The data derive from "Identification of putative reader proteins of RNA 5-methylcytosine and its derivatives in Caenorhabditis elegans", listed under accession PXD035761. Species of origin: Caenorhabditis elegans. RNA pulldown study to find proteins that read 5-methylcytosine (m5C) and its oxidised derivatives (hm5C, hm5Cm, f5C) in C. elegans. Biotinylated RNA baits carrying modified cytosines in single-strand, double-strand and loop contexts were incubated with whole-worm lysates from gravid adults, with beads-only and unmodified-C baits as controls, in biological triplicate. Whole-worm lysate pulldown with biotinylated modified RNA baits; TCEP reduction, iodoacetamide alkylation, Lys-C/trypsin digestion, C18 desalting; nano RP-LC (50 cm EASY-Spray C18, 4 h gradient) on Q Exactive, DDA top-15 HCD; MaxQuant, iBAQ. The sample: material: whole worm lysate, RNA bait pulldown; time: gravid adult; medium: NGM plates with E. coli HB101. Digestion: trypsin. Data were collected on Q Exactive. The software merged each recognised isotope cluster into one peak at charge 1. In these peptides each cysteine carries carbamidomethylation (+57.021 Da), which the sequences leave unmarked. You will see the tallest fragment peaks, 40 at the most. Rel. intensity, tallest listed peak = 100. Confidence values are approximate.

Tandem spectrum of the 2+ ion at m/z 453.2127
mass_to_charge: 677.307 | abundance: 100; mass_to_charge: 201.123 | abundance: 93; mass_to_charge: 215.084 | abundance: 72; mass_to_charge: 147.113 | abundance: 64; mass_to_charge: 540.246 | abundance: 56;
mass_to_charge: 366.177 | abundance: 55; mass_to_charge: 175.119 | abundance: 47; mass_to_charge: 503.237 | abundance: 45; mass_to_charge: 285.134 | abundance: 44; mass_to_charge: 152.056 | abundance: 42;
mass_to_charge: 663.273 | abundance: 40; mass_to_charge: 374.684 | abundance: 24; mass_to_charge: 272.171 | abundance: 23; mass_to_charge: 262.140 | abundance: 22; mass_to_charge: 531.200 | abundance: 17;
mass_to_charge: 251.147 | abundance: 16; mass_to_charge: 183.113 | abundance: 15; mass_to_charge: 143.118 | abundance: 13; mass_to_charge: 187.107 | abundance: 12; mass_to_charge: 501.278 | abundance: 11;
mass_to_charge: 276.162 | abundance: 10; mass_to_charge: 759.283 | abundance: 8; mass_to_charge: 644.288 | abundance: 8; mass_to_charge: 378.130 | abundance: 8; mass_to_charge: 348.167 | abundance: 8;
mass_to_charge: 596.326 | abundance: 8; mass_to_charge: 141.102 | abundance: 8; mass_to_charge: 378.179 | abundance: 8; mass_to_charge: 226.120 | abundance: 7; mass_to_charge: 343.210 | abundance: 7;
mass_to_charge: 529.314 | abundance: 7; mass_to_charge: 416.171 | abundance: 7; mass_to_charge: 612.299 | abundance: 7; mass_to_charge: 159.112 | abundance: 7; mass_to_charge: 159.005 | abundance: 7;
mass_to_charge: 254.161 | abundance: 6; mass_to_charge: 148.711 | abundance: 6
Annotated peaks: 147.113 = y1+, 262.140 = y2+, 540.246 = y4+, 677.307 = y5+, 366.177 = b3+, 644.288 = b5+, 348.167 = b3-H2O+, 201.123 = a2+, 285.134 = int(HF), 531.200 = int(HFMD)
Leading candidate: DLHFMDK
ID confidence: 85%
Modifications: none | Theoretical neutral mass: 904.4113 Da | Mass error: -0.5 ppm | Intensity explained: 50% | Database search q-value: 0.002 | Source protein: WW domain-containing protein ZK1098.1 (prp-40, P34600) | Taxon: Caenorhabditis elegans | Neutral mass: 904.411 Da | Order not fixed by the main ion series: D1-L2, F4-M5